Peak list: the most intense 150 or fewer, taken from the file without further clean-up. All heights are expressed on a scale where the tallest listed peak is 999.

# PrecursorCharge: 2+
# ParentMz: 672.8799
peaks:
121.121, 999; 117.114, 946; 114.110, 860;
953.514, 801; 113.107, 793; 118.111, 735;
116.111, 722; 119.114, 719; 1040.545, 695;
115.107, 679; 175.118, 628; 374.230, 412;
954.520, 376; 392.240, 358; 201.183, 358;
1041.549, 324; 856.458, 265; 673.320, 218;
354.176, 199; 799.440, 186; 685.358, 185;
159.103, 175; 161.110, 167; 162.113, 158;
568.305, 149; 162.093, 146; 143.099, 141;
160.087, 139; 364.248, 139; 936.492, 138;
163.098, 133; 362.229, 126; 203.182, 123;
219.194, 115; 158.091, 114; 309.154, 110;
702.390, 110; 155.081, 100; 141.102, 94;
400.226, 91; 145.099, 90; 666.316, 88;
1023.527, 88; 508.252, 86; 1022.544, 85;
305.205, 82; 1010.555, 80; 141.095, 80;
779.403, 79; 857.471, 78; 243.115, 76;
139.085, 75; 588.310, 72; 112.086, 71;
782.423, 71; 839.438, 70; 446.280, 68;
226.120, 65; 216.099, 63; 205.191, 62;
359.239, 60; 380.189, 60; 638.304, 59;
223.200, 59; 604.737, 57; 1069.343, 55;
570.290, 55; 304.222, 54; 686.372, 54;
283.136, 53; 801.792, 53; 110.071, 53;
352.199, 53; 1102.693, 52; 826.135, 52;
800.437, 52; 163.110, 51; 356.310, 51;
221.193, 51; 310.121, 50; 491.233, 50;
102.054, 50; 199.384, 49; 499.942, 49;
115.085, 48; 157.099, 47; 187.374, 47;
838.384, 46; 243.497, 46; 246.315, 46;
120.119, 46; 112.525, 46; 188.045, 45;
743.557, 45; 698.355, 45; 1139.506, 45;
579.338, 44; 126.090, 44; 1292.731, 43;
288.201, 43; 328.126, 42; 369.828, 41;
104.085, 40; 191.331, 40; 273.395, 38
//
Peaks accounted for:
175.118 y1
288.201 y2
359.239 y3
446.280 y4
702.390 y7
799.440 y8
400.226 y8++
856.458 y9
953.514 y10
392.240 b1
158.091 y1-NH3
685.358 y7-NH3
782.423 y8-NH3
839.438 y9-NH3
936.492 y10-NH3
1040.545 b9-NH3
364.248 a1
155.081 internal PG
216.099 internal QS
226.120 internal PGA
283.136 internal GPGA
309.154 internal PGPG
354.176 internal PGAQ
380.189 internal PGPGA
508.252 internal PGPGAQ
112.086 imm. R-NH3
113.107 reporter
114.110 reporter
115.107 reporter
116.111 reporter
117.114 reporter
118.111 reporter
119.114 reporter
120.119 reporter
121.121 reporter
686.372 y7-NH3 isotope
800.437 y8 isotope
857.471 y9 isotope
954.520 y10 isotope
1041.549 b9-NH3 isotope
Proposed sequence: [iTRAQ8plex]-SPGPGAQSALR, probability 99%
PTMs: an iTRAQ 8-plex tag on the N-terminus
Backbone bonds with an ion: 8 of 10
Neutral mass: 1343.745 Da
Stretches of unproven order: G5-Q7

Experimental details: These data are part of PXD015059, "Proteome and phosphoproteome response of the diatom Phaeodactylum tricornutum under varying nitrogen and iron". Biological source: Phaeodactylum tricornutum. Conditions of this sample: material: cells; fraction: fraction 2. Analysis was carried out on LTQ Orbitrap Velos.